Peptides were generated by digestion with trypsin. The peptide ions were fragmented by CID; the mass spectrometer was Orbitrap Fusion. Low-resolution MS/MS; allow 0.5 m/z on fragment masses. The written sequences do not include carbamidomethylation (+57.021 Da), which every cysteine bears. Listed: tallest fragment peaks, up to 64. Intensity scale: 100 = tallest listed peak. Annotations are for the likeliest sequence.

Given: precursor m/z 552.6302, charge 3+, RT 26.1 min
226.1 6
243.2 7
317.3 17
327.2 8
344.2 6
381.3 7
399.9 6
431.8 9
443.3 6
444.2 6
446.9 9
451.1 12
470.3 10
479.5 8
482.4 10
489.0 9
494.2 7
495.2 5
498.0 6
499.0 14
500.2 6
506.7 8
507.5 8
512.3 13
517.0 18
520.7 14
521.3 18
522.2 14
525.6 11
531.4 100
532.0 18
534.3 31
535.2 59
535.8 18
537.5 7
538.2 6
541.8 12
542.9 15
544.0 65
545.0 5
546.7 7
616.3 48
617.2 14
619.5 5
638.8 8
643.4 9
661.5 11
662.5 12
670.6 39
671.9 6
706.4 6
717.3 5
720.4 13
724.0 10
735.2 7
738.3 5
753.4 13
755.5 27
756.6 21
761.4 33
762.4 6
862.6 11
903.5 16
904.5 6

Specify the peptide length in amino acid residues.
It contains 15 residues.

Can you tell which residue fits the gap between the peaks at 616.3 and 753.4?
The match is histidine (H): gap 137.1, residue mass 137.1.

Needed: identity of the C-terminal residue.
Lysine (K)

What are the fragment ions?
[(317.3, "y3"), (381.3, "b3-NH3"), (443.3, "b8-H2O²⁺"), (451.1, "y8²⁺"), (507.5, "y9²⁺"), (520.7, "b9²⁺"), (616.3, "y6"), (617.2, "y6 iso1"), (643.4, "b6"), (661.5, "b12-H2O²⁺"), (670.6, "b12²⁺"), (753.4, "y7"), (755.5, "b14²⁺ or y14-H2O²⁺"), (903.5, "b8"), (904.5, "b8 iso1")]

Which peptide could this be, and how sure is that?
QLRGTSLM[Oxidation]HPSDVAK, probability 0.99